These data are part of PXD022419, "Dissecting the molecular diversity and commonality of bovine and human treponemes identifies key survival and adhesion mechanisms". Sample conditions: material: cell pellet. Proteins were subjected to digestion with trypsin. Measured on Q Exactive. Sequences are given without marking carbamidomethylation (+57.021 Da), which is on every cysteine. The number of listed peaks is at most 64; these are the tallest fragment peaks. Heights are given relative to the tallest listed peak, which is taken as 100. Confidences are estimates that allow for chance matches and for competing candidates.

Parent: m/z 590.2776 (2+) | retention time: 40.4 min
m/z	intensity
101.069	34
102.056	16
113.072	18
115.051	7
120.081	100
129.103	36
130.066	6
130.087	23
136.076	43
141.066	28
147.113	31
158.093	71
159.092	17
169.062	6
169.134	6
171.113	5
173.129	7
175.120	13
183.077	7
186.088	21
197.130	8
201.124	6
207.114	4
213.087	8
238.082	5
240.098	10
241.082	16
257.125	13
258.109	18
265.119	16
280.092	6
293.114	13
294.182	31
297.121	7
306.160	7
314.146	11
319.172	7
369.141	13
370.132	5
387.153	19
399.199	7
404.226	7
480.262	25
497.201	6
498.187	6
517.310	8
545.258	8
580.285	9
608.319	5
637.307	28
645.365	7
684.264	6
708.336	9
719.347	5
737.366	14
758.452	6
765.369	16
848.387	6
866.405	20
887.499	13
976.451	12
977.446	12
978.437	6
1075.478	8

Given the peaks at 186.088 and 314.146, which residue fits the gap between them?
Delta = 128.058; match: glutamine (Q) (residue mass 128.059).

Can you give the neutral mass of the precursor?
Take the m/z, subtract 1.00728, multiply what remains by 2, and you get 1178.541 Da.

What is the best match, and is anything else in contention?
NAQEEQWFK
Estimated probability: 99%

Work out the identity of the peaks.
147.113 = y1 | 294.182 = y2 | 480.262 = y3 | 608.319 = y4 | 737.366 = y5 | 866.405 = y6 | 186.088 = b2 | 314.146 = b3 | 129.103 = y1-H2O | 130.087 = y1-NH3 | 719.347 = y5-H2O | 976.451 = y7-H2O | 977.446 = y7-NH3 | 169.062 = b2-NH3 | 297.121 = b3-NH3 | 158.093 = a2 | 240.098 = QE-H2O internal | 258.109 = QE internal | 369.141 = QEE-H2O internal | 387.153 = QEE internal | 102.056 = immonium E | 120.081 = immonium F | 159.092 = immonium W